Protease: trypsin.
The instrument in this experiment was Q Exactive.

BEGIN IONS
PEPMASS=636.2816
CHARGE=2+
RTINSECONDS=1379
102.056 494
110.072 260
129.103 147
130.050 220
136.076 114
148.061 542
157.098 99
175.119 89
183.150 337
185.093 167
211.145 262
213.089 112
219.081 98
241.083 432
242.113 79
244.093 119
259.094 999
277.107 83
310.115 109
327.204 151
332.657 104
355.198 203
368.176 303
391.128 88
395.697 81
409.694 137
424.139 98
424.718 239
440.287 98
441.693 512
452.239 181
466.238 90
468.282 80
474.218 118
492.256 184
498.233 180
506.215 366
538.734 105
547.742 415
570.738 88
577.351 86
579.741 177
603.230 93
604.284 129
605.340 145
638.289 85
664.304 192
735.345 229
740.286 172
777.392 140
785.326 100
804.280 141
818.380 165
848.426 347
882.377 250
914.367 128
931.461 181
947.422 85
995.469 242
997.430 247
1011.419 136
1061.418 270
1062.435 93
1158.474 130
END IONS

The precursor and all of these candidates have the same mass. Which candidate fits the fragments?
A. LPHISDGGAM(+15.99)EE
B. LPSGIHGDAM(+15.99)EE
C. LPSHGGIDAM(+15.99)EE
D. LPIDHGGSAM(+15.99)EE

Chosen: B (LPSGIHGDAM(+15.99)EE). b and y ions with a match: 12 for A, 16 for B, 13 for C and 12 for D.

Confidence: 0.99
Fragment matches: y1 at 148.061 | y2 at 277.107 | y3 at 424.139 | y7 at 804.280 | y10 at 1061.418 | y11 at 1158.474 | y11++ at 579.741 | b2 at 211.145 | b4 at 355.198 | b5 at 468.282 | b6 at 605.340 | b8 at 777.392 | b9 at 848.426 | b9++ at 424.718 | b10 at 995.469 | b10++ at 498.233 | y1-H2O at 130.050 | y2-H2O at 259.094 | y6-CH4SO at 603.230 | y7-CH4SO at 740.286 | y10-CH4SO at 997.430 | y11-CH4SO++ at 547.742 | y11-H2O++ at 570.738 | b10-CH4SO at 931.461 | a2 at 183.150 | a4 at 327.204 | a5 at 440.287 | prec-CH4SO++ at 604.284 | internal-PS-CO at 157.098 | internal-PS at 185.093 | internal-AM(+15.99) at 219.081 | internal-PSG at 242.113 | internal-GDA at 244.093 | internal-HGD at 310.115 | internal-GDAM(+15.99) at 391.128 | internal-PSGIH at 492.256 | E immonium at 102.056 | H immonium at 110.072